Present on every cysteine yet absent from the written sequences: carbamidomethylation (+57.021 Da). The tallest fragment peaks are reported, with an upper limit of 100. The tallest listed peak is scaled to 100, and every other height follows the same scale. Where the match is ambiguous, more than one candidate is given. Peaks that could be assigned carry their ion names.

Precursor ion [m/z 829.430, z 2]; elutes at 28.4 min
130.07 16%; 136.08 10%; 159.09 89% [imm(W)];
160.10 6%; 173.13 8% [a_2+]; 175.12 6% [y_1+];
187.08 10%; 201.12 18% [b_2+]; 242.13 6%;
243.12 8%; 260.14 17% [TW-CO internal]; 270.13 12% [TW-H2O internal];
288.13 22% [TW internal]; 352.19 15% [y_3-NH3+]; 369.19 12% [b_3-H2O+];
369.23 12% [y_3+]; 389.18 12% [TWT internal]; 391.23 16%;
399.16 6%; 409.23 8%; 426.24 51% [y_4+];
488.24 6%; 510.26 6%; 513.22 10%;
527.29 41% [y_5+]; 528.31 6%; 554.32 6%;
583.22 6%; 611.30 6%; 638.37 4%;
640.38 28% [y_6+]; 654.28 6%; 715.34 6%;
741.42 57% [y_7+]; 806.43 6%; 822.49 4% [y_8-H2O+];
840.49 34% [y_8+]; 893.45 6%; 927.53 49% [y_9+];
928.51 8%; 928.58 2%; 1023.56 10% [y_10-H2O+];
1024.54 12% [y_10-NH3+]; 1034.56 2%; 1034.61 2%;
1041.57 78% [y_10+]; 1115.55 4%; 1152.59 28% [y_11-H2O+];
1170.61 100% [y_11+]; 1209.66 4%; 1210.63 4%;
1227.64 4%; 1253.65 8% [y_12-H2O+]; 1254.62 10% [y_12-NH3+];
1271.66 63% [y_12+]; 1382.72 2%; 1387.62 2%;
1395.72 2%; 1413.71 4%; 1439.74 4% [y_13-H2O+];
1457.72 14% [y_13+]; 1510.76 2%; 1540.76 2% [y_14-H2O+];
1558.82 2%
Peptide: VTWTENSVTLTGPPR
Probability correct: 99%
Alternatives: none
Molecular formula: C73H116N20O24
Explained intensity: 80%
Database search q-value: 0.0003
Source protein: 3-phosphoshikimate 1-carboxyvinyltransferase (LOC101500464, A0A1S2YLL6)
Location: 378-392

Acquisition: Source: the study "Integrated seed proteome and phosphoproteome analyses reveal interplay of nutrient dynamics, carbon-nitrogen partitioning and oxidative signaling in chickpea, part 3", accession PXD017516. Biological source: Cicer arietinum. Enzymatic digestion was performed using trypsin. Tandem mass spectra were obtained on TripleTOF 6600.